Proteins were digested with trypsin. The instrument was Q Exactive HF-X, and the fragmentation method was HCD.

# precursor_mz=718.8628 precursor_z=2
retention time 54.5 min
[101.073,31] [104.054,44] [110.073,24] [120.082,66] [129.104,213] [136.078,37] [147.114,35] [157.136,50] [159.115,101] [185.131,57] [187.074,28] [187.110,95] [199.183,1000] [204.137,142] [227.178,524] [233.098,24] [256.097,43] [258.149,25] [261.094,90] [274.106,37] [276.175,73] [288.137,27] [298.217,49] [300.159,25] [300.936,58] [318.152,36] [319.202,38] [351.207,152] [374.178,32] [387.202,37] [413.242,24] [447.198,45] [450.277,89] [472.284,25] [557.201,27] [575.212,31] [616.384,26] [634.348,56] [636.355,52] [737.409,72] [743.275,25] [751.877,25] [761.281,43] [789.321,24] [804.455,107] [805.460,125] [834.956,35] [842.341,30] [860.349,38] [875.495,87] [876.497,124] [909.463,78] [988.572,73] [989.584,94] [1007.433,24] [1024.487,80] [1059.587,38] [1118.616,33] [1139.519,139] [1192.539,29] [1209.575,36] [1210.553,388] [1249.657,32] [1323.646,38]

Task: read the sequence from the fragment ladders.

Precursor record: m/z 718.8628 | charge 2+ | neutral mass 1435.711 Da.

Series: y; read from: C-terminus; start: water plus a proton (19.018):
y2 204.137: +185.119 = perhaps G + K (order unknown)
y3 351.207: +147.070 = F
y4 450.277: +99.070 = V
y5 636.355: +186.078 = W
y6 737.409: +101.054 = T
y8 909.463: +172.054 = perhaps D + G (order unknown)
y9 1024.487: +115.024 = a gap consistent with D
y10 1139.519: +115.032 = D
y11 1210.553: +71.034 = A
y12 1323.646: +113.093 = L/I
Difference between MH+ and the last y ion: 113.07 = L/I

The b series goes from the N-terminus, and its starting value is a proton (1.007):
b2 227.178: +226.171 = a gap consistent with L/I + L/I
b3 298.217: +71.039 = A
b4 413.242: +115.025 = D

That gives LLAD<115.024><172.054>TWVF<185.119>; these steps do not settle the rest. Leu and Ile weigh the same, so both are written L.

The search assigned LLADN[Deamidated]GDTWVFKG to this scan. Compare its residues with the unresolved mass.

N[Deamidated] accounts for the 115.024 gap (calc. 115.027).
GD accounts for the 172.054 gap (calc. 172.048).
KG accounts for the 185.119 gap (calc. 185.116).
The peptide's calculated mass is 1435.698 Da.

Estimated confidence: 0.99
Assigned peaks: 199.183: a(2), 227.178: b(2), 1210.553: y(11), 351.207: y(3), 204.137: y(2), 1139.519: y(10), 187.110: y(2)-NH3, 450.277: y(4), 1024.487: y(9), 909.463: y(8), 276.175: int. FK, 737.409: y(6), 120.082: immonium F, 185.131: int. LA, 636.355: y(5), 157.136: int. LA-CO, 298.217: b(3), 256.097: int. GDT-H2O, 1323.646: y(12), 274.106: int. GDT, 1192.539: y(11)-H2O, 187.074: int. AD, 288.137: int. TW, 300.159: int. LAD, 413.242: b(4)